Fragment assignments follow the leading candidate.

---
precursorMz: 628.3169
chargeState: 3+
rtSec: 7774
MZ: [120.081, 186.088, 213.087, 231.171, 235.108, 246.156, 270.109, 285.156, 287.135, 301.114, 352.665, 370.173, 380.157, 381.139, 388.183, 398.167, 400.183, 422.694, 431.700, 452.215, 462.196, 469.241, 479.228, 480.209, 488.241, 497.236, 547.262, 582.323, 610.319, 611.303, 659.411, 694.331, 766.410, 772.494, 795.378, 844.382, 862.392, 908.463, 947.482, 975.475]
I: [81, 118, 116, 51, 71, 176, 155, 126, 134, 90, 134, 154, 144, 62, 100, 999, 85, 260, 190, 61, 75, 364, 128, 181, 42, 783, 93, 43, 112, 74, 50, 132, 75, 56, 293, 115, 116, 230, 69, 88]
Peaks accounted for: y2 246.156, y4 547.262, y5 694.331, y6 795.378, y7 908.463, b8++ 352.665, b9++ 388.183, b10 862.392, b10++ 431.700, b11 975.475, b11++ 488.241, b10-H2O 844.382, b10-H2O++ 422.694, a11 947.482, internal GAG 186.088, immonium F 120.081
Peptide call: (pyro)-QRGHGAGGASILTFWDAR (0.90)
Mods: cyclisation to pyroglutamate on the N-terminus; Formula: C83H123N27O24; Calculated monoisotopic mass: 1881.9234 Da; Precursor error: +2.9 ppm; Bond coverage: 8 of 17

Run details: Sample origin: Homo sapiens. Sample details: material: stimulated saliva; extract: LysC and trypsin digest; method: nano-LC C18 reversed phase, Q Exactive HF, top12 DDA HCD. Precursors were fragmented using HCD.